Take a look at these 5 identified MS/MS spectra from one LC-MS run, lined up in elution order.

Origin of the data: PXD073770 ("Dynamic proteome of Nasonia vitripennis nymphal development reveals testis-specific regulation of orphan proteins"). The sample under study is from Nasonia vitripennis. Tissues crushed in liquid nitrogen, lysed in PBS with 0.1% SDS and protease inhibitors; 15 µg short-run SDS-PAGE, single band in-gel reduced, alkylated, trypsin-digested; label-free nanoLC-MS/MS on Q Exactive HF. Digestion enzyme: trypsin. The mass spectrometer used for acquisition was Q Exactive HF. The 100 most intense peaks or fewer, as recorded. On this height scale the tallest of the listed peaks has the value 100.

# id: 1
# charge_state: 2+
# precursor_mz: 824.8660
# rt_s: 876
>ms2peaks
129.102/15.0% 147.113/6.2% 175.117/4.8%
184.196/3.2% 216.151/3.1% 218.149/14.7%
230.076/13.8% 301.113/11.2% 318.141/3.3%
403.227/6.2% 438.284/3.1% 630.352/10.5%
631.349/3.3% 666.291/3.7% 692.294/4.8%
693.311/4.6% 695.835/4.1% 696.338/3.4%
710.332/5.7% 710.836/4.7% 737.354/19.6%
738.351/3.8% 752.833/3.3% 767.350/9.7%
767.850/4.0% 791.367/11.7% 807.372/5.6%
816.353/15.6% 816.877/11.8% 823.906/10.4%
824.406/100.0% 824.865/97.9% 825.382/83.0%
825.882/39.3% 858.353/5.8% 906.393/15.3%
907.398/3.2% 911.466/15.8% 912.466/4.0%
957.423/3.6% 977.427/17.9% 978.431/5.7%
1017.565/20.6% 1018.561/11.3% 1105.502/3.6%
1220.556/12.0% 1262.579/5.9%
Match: DNAQDKADVC[Carbamidomethyl]EGQAK
Estimated probability: 0.99
Assignments:
- 129.102: y1-H2O
- 147.113: y1
- 218.149: y2
- 230.076: b2
- 301.113: b3
- 403.227: y4
- 666.291: y12-NH3++
- 692.294: y6
- 710.332: y13++
- 710.836: y13++ isotope
- 767.350: y14++
- 767.850: y14++ isotope
- 791.367: y7
- 816.353: prec-NH3++
- 824.865: prec++
- 858.353: b8
- 906.393: y8
- 907.398: y8 isotope
- 957.423: b9
- 977.427: y9
- 978.431: y9 isotope
- 1220.556: y11

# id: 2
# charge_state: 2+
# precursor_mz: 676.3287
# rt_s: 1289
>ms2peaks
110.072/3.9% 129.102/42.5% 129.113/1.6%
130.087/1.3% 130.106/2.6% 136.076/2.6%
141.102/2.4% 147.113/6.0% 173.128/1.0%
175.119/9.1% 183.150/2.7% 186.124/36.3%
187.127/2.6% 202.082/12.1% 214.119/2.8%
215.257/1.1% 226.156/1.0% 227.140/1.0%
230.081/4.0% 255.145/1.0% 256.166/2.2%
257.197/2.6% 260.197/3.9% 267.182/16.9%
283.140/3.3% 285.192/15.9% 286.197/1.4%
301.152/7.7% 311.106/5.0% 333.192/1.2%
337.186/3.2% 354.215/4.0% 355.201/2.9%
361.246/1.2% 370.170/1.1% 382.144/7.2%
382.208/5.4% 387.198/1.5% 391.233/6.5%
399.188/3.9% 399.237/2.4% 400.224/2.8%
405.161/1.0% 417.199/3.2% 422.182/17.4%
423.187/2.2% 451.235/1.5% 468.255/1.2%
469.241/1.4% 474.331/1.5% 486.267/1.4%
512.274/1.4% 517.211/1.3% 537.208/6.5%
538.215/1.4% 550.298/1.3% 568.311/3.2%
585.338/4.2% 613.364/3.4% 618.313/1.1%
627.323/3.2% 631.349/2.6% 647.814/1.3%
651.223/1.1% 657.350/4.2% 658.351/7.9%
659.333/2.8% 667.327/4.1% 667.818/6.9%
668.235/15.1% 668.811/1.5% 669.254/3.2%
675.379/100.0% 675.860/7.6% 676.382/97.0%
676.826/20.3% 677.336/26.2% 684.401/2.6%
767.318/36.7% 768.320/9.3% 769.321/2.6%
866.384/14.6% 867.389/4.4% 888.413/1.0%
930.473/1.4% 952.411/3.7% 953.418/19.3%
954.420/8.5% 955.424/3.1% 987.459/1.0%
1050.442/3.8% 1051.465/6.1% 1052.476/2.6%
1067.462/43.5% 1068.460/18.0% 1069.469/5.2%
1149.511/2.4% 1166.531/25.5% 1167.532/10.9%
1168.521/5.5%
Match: GKVNSVVMDSC[Carbamidomethyl]R
Estimated probability: 0.99
Assignments:
- 129.113: imm. R
- 175.119: y1
- 186.124: b2
- 187.127: b2 isotope
- 202.082: internal-NS
- 214.119: internal-VN
- 257.197: a3
- 267.182: b3-H2O
- 283.140: internal-VNS-H2O
- 285.192: b3
- 286.197: b3 isotope
- 301.152: internal-VNS
- 382.208: b4-NH3
- 399.237: b4
- 422.182: y3
- 423.187: y3 isotope
- 468.255: b5-H2O
- 469.241: b5-NH3
- 486.267: b5
- 537.208: y4
- 538.215: y4 isotope
- 568.311: b6-NH3
- 585.338: b6
- 647.814: y11++
- 651.223: y5-NH3
- 667.327: prec-H2O++
- 667.818: prec-NH3++
- 684.401: b7
- 767.318: y6
- 768.320: y6 isotope
- 769.321: y6 2nd isotope
- 866.384: y7
- 867.389: y7 isotope
- 930.473: b9
- 953.418: y8
- 954.420: y8 isotope
- 955.424: y8 2nd isotope
- 1050.442: y9-NH3
- 1067.462: y9
- 1068.460: y9 isotope
- 1069.469: y9 2nd isotope
- 1149.511: y10-NH3
- 1166.531: y10
- 1167.532: y10 isotope

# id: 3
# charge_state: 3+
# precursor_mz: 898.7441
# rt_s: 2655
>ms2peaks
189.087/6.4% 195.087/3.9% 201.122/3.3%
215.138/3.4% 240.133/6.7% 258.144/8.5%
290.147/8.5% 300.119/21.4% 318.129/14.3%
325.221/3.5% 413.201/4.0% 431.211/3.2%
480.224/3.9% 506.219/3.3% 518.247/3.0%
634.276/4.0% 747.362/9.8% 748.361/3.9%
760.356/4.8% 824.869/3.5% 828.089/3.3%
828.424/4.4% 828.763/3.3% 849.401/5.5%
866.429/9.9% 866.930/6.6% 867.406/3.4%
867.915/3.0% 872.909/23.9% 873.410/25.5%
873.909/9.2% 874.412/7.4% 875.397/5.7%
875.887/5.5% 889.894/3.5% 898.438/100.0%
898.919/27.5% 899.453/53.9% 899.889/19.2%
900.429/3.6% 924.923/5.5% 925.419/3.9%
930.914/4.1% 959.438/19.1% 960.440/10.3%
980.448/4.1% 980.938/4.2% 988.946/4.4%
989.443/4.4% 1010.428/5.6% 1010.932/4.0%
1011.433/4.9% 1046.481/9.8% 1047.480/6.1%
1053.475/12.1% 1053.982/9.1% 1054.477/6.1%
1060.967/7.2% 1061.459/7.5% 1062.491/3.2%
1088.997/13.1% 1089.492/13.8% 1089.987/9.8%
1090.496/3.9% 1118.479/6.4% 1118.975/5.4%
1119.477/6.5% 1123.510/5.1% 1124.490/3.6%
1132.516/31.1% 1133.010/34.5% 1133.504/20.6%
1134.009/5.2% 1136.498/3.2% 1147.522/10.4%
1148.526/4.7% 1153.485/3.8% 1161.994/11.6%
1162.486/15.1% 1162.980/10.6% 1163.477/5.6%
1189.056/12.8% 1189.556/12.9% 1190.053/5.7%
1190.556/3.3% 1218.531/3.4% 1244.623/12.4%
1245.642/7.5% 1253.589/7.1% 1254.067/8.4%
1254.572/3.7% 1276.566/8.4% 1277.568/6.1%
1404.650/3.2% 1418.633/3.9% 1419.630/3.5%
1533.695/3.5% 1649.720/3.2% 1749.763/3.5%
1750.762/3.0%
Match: STELSAEQVTDEKETSPDLQTDDR
Estimated probability: 0.99
Assignments:
- 189.087: b2
- 201.122: internal-LS
- 240.133: internal-EK-H2O
- 258.144: internal-EK
- 290.147: y2
- 300.119: b3-H2O
- 318.129: b3
- 413.201: b4-H2O
- 431.211: b4
- 480.224: y8++
- 506.219: y4
- 518.247: b5
- 634.276: y5
- 747.362: y6
- 748.361: y6 isotope
- 824.869: b15++
- 875.397: y15++
- 924.923: y16++
- 925.419: y16++ isotope
- 959.438: y8
- 960.440: y8 isotope
- 980.448: y17-NH3++
- 988.946: y17++
- 989.443: y17++ isotope
- 1046.481: b10
- 1047.480: b10 isotope
- 1053.475: y18++
- 1053.982: y18++ isotope
- 1054.477: y18++ 2nd isotope
- 1088.997: y19++
- 1089.492: y19++ isotope
- 1089.987: y19++ 2nd isotope
- 1090.496: y19++ 3rd isotope
- 1123.510: y20-H2O++
- 1132.516: y20++
- 1133.010: y20++ isotope
- 1133.504: y20++ 2nd isotope
- 1134.009: y20++ 3rd isotope
- 1147.522: y10
- 1148.526: y10 isotope
- 1189.056: y21++
- 1189.556: y21++ isotope
- 1190.053: y21++ 2nd isotope
- 1190.556: y21++ 3rd isotope
- 1253.589: y22++
- 1276.566: y11
- 1277.568: y11 isotope
- 1404.650: y12
- 1533.695: y13
- 1749.763: y15
- 1750.762: y15 isotope

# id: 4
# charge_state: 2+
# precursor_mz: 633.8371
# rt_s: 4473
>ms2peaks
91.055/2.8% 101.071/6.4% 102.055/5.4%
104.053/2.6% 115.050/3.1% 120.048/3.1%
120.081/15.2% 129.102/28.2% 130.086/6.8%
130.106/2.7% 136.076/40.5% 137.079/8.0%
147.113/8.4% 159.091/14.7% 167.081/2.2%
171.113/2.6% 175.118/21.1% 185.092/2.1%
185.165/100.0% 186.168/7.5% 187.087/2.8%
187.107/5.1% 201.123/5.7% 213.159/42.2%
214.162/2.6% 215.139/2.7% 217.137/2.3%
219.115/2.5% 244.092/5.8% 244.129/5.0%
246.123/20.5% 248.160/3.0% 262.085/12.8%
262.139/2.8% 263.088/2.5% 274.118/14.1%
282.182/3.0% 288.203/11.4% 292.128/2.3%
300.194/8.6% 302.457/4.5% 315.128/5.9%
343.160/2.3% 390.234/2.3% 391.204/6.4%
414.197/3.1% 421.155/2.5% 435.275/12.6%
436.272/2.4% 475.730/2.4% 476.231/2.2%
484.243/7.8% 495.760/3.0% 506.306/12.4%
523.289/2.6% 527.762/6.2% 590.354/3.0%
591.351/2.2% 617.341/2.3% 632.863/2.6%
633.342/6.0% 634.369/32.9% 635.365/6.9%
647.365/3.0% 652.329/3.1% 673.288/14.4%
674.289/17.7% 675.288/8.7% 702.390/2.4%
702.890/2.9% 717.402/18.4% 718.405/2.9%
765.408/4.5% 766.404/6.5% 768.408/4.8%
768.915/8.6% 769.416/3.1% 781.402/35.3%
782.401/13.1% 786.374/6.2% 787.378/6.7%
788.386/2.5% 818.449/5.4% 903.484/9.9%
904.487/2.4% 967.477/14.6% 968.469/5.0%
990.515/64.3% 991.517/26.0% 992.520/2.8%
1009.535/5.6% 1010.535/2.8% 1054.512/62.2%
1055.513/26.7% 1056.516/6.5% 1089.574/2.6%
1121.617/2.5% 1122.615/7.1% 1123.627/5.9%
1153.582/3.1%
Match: IVSWM[Oxidation]QAFIR
Estimated probability: 0.99
Assignments:
- 101.071: imm. Q
- 104.053: imm. M
- 120.081: imm. F
- 159.091: imm. W
- 175.118: y1
- 185.165: a2
- 186.168: a2 isotope
- 187.107: internal-VS
- 213.159: b2
- 214.162: b2 isotope
- 246.123: internal-SW-CO
- 274.118: internal-SW
- 282.182: b3-H2O
- 288.203: y2
- 300.194: b3
- 391.204: y6++
- 421.155: internal-SWM[Oxidation]
- 435.275: y3
- 475.730: y7-NH3++
- 476.231: y7-NH3++ isotope
- 484.243: y7++
- 495.760: y8-CH4SO++
- 506.306: y4
- 527.762: y8++
- 617.341: y5-NH3
- 717.402: y6-CH4SO
- 718.405: y6-CH4SO isotope
- 768.408: b7-CH4SO
- 769.416: b7-CH4SO isotope
- 781.402: y6
- 782.401: y6 isotope
- 903.484: y7-CH4SO
- 904.487: y7-CH4SO isotope
- 967.477: y7
- 990.515: y8-CH4SO
- 991.517: y8-CH4SO isotope
- 992.520: y8-CH4SO 2nd isotope
- 1054.512: y8
- 1055.513: y8 isotope
- 1056.516: y8 2nd isotope
- 1153.582: y9
Likely co-fragmented peptide: GGM[Oxidation]VDQAVLDKLEAGFTK (3+), giving b2 115.050, y1 147.113, y2 248.160, b3 262.085, y5 523.289, y6 652.329, y7 765.408, y10 1121.617

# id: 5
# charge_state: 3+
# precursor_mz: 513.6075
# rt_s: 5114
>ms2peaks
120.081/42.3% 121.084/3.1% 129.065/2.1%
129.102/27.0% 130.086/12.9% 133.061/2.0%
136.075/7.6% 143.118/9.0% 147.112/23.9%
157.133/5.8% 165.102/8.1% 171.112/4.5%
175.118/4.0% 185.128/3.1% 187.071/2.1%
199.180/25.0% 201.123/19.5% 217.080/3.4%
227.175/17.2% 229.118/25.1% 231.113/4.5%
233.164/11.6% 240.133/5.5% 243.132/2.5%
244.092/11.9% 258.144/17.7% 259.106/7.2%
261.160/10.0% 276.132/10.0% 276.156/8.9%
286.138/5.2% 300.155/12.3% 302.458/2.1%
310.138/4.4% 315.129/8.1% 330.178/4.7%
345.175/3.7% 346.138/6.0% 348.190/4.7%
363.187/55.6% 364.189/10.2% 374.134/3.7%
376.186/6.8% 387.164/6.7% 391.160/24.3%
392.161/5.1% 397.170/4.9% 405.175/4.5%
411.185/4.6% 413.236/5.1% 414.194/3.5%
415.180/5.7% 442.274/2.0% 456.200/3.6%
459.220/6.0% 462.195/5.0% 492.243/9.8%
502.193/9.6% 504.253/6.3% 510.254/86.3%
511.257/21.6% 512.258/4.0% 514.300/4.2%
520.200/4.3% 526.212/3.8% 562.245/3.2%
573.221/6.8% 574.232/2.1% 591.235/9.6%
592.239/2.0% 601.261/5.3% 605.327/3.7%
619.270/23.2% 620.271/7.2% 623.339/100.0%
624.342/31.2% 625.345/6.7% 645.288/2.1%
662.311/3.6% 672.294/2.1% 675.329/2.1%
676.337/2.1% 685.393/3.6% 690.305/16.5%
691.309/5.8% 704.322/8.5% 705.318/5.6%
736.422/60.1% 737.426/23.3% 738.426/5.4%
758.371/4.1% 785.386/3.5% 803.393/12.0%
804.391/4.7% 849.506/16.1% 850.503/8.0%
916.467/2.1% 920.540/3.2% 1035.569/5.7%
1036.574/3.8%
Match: VEFQDALILFSEK
Estimated probability: 0.99
Assignments:
- 120.081: imm. F
- 121.084: imm. F isotope
- 129.102: y1-H2O
- 130.086: y1-NH3
- 147.112: y1
- 157.133: internal-AL-CO
- 185.128: internal-AL
- 187.071: internal-DA
- 199.180: internal-LI-CO
- 201.123: a2
- 217.080: internal-SE
- 227.175: internal-LI
- 229.118: b2
- 233.164: internal-LF-CO
- 244.092: internal-QD
- 258.144: y2-H2O
- 261.160: internal-LF
- 276.132: internal-FQ
- 276.156: y2
- 300.155: internal-DAL
- 315.129: internal-QDA
- 345.175: y3-H2O
- 348.190: a3
- 363.187: y3
- 364.189: y3 isotope
- 376.186: b3
- 387.164: internal-EFQ-H2O
- 391.160: internal-FQD
- 392.161: internal-FQD isotope
- 405.175: internal-EFQ
- 413.236: internal-DALI
- 462.195: internal-FQDA
- 492.243: y4-H2O
- 510.254: y4
- 511.257: y4 isotope
- 512.258: y4 2nd isotope
- 520.200: internal-EFQD
- 601.261: b5-H2O
- 605.327: y5-H2O
- 619.270: b5
- 620.271: b5 isotope
- 623.339: y5
- 624.342: y5 isotope
- 625.345: y5 2nd isotope
- 662.311: a6
- 672.294: b6-H2O
- 690.305: b6
- 691.309: b6 isotope
- 736.422: y6
- 737.426: y6 isotope
- 738.426: y6 2nd isotope
- 785.386: b7-H2O
- 803.393: b7
- 804.391: b7 isotope
- 849.506: y7
- 850.503: y7 isotope
- 916.467: b8
- 920.540: y8
- 1035.569: y9
- 1036.574: y9 isotope